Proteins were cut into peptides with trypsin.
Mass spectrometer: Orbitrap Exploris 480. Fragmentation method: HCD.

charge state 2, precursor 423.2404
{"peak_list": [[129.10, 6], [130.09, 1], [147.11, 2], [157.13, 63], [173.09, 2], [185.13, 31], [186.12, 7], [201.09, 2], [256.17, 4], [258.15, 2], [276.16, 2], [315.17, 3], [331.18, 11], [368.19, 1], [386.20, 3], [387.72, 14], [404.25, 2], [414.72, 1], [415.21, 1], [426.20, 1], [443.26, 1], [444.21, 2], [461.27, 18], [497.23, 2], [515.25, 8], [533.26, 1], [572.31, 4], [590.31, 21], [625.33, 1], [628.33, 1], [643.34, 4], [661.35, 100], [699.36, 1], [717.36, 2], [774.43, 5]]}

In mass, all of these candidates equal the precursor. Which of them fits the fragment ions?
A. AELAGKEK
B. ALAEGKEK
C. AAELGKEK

Candidate B: ALAEGKEK. Matched b and y ion counts: 8 for A, 12 for B and 7 for C.

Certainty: 99%
Explained peaks: 147.11 [y1]; 276.16 [y2]; 404.25 [y3]; 461.27 [y4]; 590.31 [y5]; 661.35 [y6]; 331.18 [y6++]; 774.43 [y7]; 387.72 [y7++]; 185.13 [b2]; 256.17 [b3]; 699.36 [b7]; 129.10 [y1-H2O]; 130.09 [y1-NH3]; 258.15 [y2-H2O]; 443.26 [y4-H2O]; 572.31 [y5-H2O]; 643.34 [y6-H2O]; 157.13 [a2]; 173.09 [internal AE-CO]; 186.12 [internal GK]; 201.09 [internal AE]; 315.17 [internal EGK]; 386.20 [internal AEGK]; 444.21 [internal EGKE]